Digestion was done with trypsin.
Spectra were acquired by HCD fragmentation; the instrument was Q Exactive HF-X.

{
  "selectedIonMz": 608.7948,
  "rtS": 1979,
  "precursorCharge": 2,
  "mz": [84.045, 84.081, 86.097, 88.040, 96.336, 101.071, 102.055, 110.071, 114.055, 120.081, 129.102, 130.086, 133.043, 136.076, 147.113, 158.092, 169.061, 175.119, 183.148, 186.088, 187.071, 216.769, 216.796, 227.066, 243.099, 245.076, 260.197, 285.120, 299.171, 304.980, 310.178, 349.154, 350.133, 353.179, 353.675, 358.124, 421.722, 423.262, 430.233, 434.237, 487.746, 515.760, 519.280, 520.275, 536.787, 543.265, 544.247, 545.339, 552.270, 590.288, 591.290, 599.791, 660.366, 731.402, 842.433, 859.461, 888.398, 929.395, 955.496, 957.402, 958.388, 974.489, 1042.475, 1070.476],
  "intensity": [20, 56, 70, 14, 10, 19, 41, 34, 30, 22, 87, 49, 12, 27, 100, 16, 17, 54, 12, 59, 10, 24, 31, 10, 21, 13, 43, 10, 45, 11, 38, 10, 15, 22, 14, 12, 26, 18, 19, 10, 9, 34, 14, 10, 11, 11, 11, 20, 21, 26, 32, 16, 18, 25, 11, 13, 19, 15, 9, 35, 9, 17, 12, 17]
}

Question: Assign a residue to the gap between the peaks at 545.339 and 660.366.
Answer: The spacing comes out at 115.027. That corresponds to aspartate (D), residue mass 115.027.

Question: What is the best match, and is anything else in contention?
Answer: {"(+42.01)-AEDQADRELK": "very high"}

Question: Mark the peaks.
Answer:
ion	m/z
immonium E-H2O	84.045
immonium K-NH3	84.081
immonium L/I	86.097
immonium D	88.040
immonium Q	101.071
immonium E	102.055
b1	114.055
y1-H2O	129.102
y1-NH3	130.086
y1	147.113
b2	243.099
y2	260.197
b3	358.124
y7-NH3^2+	421.722
y7^2+	430.233
y8^2+	487.746
y9-H2O^2+	543.265
y4	545.339
y9^2+	552.270
p-H2O^2+	599.791
y5	660.366
y6	731.402
y7-NH3	842.433
y7	859.461
a8	929.395
b8	957.402
y8	974.489
a9	1042.475
b9	1070.476

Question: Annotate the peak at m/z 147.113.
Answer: m/z 147.113 corresponds to y1, i.e. the last residue (K), charge 1+.

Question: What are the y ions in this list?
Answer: y1, y2, y4, y5, y6, y7, y8 and y9.

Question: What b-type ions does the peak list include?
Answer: b1, b2, b3, b8 and b9.

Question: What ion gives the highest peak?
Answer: The ion observed at m/z 147.113 is y1. It represents the last residue (K), charge 1+.